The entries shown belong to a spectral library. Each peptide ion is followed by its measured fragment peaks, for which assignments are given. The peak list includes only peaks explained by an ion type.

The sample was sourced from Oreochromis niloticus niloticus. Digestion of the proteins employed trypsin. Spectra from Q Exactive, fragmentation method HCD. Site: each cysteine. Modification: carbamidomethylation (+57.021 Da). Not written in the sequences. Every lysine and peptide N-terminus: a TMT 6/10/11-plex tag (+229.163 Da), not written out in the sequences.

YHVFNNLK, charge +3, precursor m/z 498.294
```
(110.071 0.87) (immonium H)
(120.081 0.90) (immonium F)
(136.076 0.11) (immonium Y)
(230.170 1.00) (tag ion)
(262.118 0.07) (internal-FN)
(265.650 0.30) (b2++)
(315.184 0.11) (b3++)
(365.238 0.12) (a1+)
(376.275 0.65) (y1+)
(393.233 0.42) (b1+)
(445.739 0.04) (b5++)
(489.360 0.19) (y2+)
(502.297 0.18) (a2+)
(530.292 0.94) (b2+)
(586.374 0.03) (y3-NH3+)
(601.366 0.06) (a3+)
(603.403 0.13) (y3+)
(629.360 0.18) (b3+)
(700.417 0.08) (y4-NH3+)
(717.445 0.11) (y4+)
(864.515 0.04) (y5+)
```
Match confidence: 0.99

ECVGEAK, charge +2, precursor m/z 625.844
```
(230.171 1.00) (tag ion)
(331.217 0.09) (a1+)
(359.214 0.09) (b1+)
(376.277 0.22) (y1+)
(430.287 0.03) (y2-NH3+)
(447.315 0.09) (y2+)
(491.250 0.05) (a2+)
(519.244 0.07) (b2+)
(633.377 0.08) (y4+)
(675.333 0.02) (b4+)
(732.443 0.05) (y5+)
(804.375 0.07) (b5+)
(875.400 0.02) (b6+)
(892.472 0.07) (y6+)
```
Match confidence: 0.99